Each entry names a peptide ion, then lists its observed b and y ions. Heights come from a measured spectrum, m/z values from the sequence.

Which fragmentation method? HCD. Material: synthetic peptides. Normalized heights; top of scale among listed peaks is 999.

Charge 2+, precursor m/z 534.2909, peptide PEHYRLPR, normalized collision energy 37
- 421.243(999) [y6^2]
- 175.119(799) [y1]
- 272.172(280) [y2]
- 385.256(160) [y3]
- 485.764(160) [y7^2]
- 364.162(150) [b3]
- 683.326(140) [b5]
- 796.410(140) [b6]
- 227.103(120) [b2]
- 893.463(120) [b7]
- 447.235(100) [b7^2]
- 342.167(80) [b5^2]

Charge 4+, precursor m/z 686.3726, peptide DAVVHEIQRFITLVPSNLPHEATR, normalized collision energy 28
- 561.289(999) [y10^2]
- 710.358(999) [y6]
- 355.683(666) [y6^2]
- 811.457(555) [b14^2]
- 286.140(444) [b3]
- 654.857(333) [b11^2]
- 761.922(333) [b13^2]
- 786.761(333) [y20^3]
- 598.315(222) [b10^2]
- 610.823(222) [y11^2]
- 705.380(222) [b12^2]
- 741.074(222) [y19^3]
- 1121.570(222) [y10]
- 187.071(111) [b2]
- 412.225(111) [y7^2]
- 613.305(111) [y5]
- 698.060(111) [y18^3]
- 717.889(111) [y13^2]
- 819.784(111) [y21^3]
- 960.521(111) [b17^2]

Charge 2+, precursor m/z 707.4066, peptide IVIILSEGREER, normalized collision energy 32
- 213.160(999) [b2]
- 175.119(799) [y1]
- 304.162(729) [y2]
- 326.244(549) [b3]
- 601.330(529) [y10^2]
- 1110.652(330) [b10]
- 1239.694(290) [b11]
- 862.401(270) [y7]
- 439.328(210) [b4]
- 975.485(210) [y8]
- 1088.569(110) [y9]
- 1201.654(90) [y10]
- 544.788(80) [y9^2]
- 646.327(70) [y5]
- 650.865(70) [y11^2]

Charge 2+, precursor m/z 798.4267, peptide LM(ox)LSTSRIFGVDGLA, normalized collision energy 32
- 261.127(999) [b2]
- 1335.727(569) [y13]
- 1222.643(470) [y12]
- 1336.693(350) [b12]
- 1393.714(340) [b13]
- 374.211(210) [b3]
- 1221.666(210) [b11]
- 1065.576(200) [b9]
- 1122.598(180) [b10]
- 203.139(170) [y2]
- 1135.611(170) [y11]
- 805.424(160) [b7]
- 561.802(150) [b10^2]
- 918.508(150) [b8]
- 697.361(110) [b13^2]
- 1034.563(110) [y10]
- 668.850(80) [b12^2]
- 403.215(50) [b7^2]
- 459.758(50) [b8^2]
- 461.243(50) [b4]
- 678.346(50) [y7]
- 375.187(40) [y4]
- 533.292(40) [b9^2]
- 260.160(30) [y3]
- 531.277(30) [y6]
- 611.337(30) [b11^2]
- 947.531(30) [y9]

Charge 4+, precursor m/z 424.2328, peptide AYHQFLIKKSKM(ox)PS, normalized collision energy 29
- 487.275(999) [y12^3]
- 541.629(819) [y13^3]
- 203.103(659) [y2]
- 467.773(410) [y8^2]
- 693.360(290) [y6]
- 411.231(220) [y7^2]
- 647.294(220) [b5]
- 524.315(210) [y9^2]
- 597.849(210) [y10^2]
- 372.167(200) [b3]
- 661.879(190) [y11^2]
- 565.265(170) [y5]
- 530.294(150) [b13^3]
- 235.108(130) [b2]
- 500.225(130) [b4]
- 821.455(120) [y7]
- 347.184(80) [y6^2]
- 501.282(80) [b8^2]
- 730.408(80) [y12^2]
- 350.138(70) [y3]
- 312.185(50) [y8^3]

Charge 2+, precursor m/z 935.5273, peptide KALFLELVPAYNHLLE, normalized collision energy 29
- 956.484(999) [y8]
- 914.571(959) [b8]
- 748.917(819) [b13^2]
- 805.459(749) [b14^2]
- 862.001(410) [b15^2]
- 815.503(340) [b7]
- 573.376(290) [b5]
- 460.292(250) [b4]
- 702.419(240) [b6]
- 1055.552(220) [y9]
- 313.223(200) [b3]
- 511.287(170) [y4]
- 1297.679(140) [y11]
- 1168.636(130) [y10]
- 1359.767(130) [b12]
- 625.330(100) [y5]
- 200.139(70) [b2]
- 788.394(60) [y6]
- 1245.724(60) [b11]
- 1410.763(60) [y12]
- 859.431(40) [y7]
- 1082.661(40) [b10]
- 148.060(20) [y1]
- 623.366(20) [b11^2]
- 680.387(20) [b12^2]
- 1011.624(20) [b9]